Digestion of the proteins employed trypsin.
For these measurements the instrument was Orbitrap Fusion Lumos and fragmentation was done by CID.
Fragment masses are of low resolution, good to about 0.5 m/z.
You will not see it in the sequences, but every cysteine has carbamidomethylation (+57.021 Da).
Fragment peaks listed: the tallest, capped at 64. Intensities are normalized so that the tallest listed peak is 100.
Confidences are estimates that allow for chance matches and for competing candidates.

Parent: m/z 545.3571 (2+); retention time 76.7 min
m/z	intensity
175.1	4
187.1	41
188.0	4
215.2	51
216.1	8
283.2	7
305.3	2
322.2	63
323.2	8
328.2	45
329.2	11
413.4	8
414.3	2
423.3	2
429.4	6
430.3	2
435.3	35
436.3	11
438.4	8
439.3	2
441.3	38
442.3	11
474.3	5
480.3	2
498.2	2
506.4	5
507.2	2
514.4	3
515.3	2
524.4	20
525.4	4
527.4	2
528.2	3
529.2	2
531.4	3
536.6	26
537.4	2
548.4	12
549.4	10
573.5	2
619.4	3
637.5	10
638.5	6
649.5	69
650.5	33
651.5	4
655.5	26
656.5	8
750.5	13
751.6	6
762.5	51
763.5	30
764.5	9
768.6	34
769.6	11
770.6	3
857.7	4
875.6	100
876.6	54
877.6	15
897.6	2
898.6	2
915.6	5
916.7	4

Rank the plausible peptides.
TLLLTLLFR
Confidence in the match: confident

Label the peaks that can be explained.
175.1 y_1, 187.1 a_2, 215.2 b_2, 305.3 y_2-17, 322.2 y_2, 328.2 b_3, 413.4 a_4, 423.3 b_4-18, 435.3 y_3, 436.3 y_3 isotope, 438.4 y_7(2+), 441.3 b_4, 442.3 b_4 isotope, 514.4 a_5, 524.4 b_5-18, 525.4 b_5-18 isotope, 531.4 y_4-17, 536.6 prec-18(2+), 548.4 y_4, 637.5 b_6-18, 649.5 y_5, 650.5 y_5 isotope, 655.5 b_6, 656.5 b_6 isotope, 750.5 b_7-18, 751.6 b_7-18 isotope, 762.5 y_6, 763.5 y_6 isotope, 768.6 b_7, 769.6 b_7 isotope, 875.6 y_7, 876.6 y_7 isotope, 897.6 b_8-18, 915.6 b_8, 916.7 b_8 isotope

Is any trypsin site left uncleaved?
Zero missed sites.

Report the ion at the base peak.
The peak at m/z 875.6 is assigned to y_7, which represents the last 7 residues (LLTLLFR), charge 1+.

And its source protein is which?
DNA gyrase subunit B (gyrB, A0A9X5R029), residues 554 to 562.

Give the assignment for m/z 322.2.
The ion y_2 gives the peak at m/z 322.2; it corresponds to the last 2 residues (FR), charge 1+.